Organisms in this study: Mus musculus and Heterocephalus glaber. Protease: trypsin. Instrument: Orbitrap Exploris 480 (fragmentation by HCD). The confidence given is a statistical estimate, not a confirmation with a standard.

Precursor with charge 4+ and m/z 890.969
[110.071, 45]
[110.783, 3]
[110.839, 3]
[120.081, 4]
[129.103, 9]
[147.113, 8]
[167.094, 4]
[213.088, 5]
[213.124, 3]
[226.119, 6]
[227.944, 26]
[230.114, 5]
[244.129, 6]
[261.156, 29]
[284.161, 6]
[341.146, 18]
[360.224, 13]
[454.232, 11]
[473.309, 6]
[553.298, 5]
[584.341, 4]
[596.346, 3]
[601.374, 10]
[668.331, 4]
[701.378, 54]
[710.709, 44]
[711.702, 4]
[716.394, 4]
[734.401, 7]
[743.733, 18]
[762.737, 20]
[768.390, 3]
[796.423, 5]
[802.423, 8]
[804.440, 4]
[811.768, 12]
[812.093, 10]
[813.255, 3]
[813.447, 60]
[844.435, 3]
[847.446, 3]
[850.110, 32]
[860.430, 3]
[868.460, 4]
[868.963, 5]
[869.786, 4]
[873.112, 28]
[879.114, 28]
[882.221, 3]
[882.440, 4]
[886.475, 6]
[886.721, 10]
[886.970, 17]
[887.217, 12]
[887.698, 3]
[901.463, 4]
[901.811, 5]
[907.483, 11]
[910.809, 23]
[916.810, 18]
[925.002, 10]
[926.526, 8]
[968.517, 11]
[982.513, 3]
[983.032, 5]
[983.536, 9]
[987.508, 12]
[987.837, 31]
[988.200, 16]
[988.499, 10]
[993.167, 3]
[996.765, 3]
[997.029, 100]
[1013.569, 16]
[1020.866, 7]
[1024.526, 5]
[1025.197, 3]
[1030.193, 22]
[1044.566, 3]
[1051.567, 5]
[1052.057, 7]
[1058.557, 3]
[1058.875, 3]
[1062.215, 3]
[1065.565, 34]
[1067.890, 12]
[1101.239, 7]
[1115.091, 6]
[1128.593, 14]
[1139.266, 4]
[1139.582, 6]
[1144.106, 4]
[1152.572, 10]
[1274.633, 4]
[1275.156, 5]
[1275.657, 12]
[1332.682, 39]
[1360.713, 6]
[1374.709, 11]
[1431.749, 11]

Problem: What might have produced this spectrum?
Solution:
#1 (+42.01)-AVAVGRPSNEELRNLSLSGHVGFDSLPDQLVNK - high, 99%

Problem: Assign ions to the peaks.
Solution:
110.071: immonium H
120.081: immonium F
129.103: y1-H2O
147.113: y1
213.088: int(PD)
213.124: b2
244.129: y2-NH3
261.156: y2
284.161: b3
341.146: int(PDQ)
360.224: y3
454.232: int(LPDQ)
473.309: y4
553.298: int(PDQLV)
584.341: y5-NH3
596.346: b6
601.374: y5
710.709: b20+++
716.394: y6
743.733: b21+++
762.737: b22+++
796.423: y7-NH3
811.768: b23+++
813.447: y7
850.110: b24+++
868.460: b16++
868.963: b16++ M+1
879.114: b25+++
886.475: precursor-H2O++++
886.721: precursor-NH3++++
886.970: precursor-NH3++++ M+1
887.217: precursor-NH3++++ M+2
916.810: b26+++
925.002: b17++
926.526: y8
968.517: b18++
987.508: b28+++
987.837: b28+++ M+1
997.029: b19++
1013.569: y9
1030.193: b29+++
1065.565: b20++
1067.890: b30+++
1115.091: b21++
1128.593: y10
1152.572: b11
1275.657: y11
1332.682: y12
1374.709: b26++
1431.749: y13

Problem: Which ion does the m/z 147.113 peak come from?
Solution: Ion y1 is the peak at m/z 147.113: the last residue (K), charge 1+.

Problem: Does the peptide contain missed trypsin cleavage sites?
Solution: The enzyme failed to cut after R13, giving a count of 1.

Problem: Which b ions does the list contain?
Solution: b2, b3, b6, b11, b16, b17, b18, b19, b20, b21, b22, b23, b24, b25, b26, b28, b29 and b30.